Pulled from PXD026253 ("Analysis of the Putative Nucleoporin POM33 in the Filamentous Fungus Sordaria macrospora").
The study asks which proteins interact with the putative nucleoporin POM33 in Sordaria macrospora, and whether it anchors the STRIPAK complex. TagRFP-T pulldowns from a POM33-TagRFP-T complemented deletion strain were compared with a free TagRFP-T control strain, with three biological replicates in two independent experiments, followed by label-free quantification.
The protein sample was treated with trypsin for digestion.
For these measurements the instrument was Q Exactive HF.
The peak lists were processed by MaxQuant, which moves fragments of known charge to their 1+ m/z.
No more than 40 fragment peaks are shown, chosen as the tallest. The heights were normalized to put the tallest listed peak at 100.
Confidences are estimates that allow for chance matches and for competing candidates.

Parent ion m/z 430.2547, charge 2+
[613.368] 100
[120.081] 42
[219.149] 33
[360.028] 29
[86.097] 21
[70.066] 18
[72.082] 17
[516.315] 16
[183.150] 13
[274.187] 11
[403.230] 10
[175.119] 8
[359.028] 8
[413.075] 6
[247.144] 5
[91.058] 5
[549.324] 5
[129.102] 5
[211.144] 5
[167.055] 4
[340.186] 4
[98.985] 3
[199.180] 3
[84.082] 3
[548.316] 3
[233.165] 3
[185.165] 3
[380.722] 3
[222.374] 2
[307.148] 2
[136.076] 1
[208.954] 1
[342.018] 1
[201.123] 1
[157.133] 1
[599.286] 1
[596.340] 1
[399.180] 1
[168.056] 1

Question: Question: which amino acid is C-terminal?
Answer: R = arginine.

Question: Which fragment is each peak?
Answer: 175.119 -> y1, 274.187 -> y2, 403.230 -> y3, 516.315 -> y4, 613.368 -> y5, 380.722 -> y6^2+, 247.144 -> b2, 596.340 -> y5-NH3, 219.149 -> a2, 183.150 -> int(PL-CO), 211.144 -> int(PL), 340.186 -> int(PLE), 70.066 -> imm(P), 72.082 -> imm(V), 86.097 -> imm(L/I), 120.081 -> imm(F)

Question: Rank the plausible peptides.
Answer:
#1 VFPLEVR, 99%